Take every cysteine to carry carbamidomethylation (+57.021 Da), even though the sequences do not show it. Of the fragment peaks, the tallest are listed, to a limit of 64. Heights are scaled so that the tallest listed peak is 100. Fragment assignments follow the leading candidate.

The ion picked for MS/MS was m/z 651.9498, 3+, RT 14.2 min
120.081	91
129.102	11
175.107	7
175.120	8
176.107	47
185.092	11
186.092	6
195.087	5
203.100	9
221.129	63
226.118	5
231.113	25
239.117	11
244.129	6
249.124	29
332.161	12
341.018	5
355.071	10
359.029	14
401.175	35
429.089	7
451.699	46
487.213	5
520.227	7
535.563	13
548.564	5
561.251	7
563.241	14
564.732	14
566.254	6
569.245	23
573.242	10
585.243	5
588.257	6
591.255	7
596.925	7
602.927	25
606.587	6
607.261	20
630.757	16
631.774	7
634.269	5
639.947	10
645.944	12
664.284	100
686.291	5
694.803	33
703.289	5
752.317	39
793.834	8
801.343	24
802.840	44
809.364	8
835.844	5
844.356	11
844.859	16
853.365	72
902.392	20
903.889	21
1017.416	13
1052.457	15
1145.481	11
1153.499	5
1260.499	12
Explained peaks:
175.12 y1 +R
520.23 y4 +NCA
607.26 y5 +S
664.28 y6 +G
801.34 y7 +H
401.18 y7++
902.39 y8 +T
451.70 y8++
1017.42 y9 +D
1145.48 y10 +Q
573.24 y10++
1260.50 y11 +D
630.76 y11++
694.80 y12++ +K
752.32 y13++ +D
802.84 y14++ +T
535.56 y14+++
853.37 y15++ +T
569.25 y15+++
903.89 y16++ +T
602.93 y16+++
249.12 b2 +FT
809.36 b7
1052.46 b9 +QD
1153.50 b10 +T
564.73 y10-NH3++
686.29 y12-NH3++
793.83 y14-H2O++
844.36 y15-H2O++
844.86 y15-NH3++
231.11 b2-H2O
332.16 b3-H2O
221.13 a2
645.94 precursor-H2O+++
195.09 internal-HG
244.13 internal-DK
487.21 internal-DKDQ
120.08 imm F
Match: FTTTDKDQDTHGSNCAR - very high
Modified residues: only the fixed ones; Matched intensity: 79%; Backbone bonds with an ion: 14 of 16; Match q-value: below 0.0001

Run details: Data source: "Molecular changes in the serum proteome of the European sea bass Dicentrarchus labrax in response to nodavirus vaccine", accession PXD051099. The origin of the sample is Dicentrarchus labrax. The proteins were cleaved with trypsin. Spectra were acquired on Orbitrap Exploris 480.